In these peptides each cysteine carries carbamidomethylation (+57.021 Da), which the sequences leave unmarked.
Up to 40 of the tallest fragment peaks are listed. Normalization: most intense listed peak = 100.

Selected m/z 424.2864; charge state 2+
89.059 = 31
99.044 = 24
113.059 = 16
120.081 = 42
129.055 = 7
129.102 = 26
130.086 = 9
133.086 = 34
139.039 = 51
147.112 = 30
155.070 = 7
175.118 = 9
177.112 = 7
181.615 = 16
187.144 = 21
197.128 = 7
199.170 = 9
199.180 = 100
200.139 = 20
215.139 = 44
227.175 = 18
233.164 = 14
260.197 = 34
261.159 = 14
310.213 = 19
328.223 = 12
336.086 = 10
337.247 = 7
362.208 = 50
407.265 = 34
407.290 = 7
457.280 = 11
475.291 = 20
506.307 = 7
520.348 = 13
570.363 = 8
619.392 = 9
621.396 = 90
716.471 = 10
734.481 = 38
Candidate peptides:
#1 ILTLFIK (99%)
PTMs: none | Theoretical neutral mass: 846.5579 Da | Error: +0.4 ppm | Share of listed intensity explained: 70% | Bond coverage: 6 of 6 | From protein: LD21924p (Dmel\CG9300, Q9VW10) | Protein positions: 471-477 | Organism: Drosophila melanogaster | Neutral mass: 846.558 Da | Order taken from the database: none
Fragment assignments:
120.081	imm. F
129.102	y1-H2O
130.086	y1-NH3
147.112	y1
187.144	internal LT-CO
197.128	internal LT-H2O
199.180	a2
215.139	internal LT
227.175	b2
233.164	internal LF-CO
260.197	y2
261.159	internal LF
310.213	b3-H2O
328.223	b3
362.208	internal TLF
407.265	y3
475.291	internal LTLF
520.348	y4
570.363	b5-H2O
621.396	y5
716.471	y6-H2O
734.481	y6

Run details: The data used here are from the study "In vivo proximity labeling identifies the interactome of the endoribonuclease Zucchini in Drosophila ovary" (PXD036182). Biological source: Drosophila melanogaster. Conditions of this sample: material: ovary; extract: streptavidin-enriched biotinylated peptides. The peptides come from proteins digested with trypsin. Instrument and fragmentation method: Orbitrap Eclipse, HCD.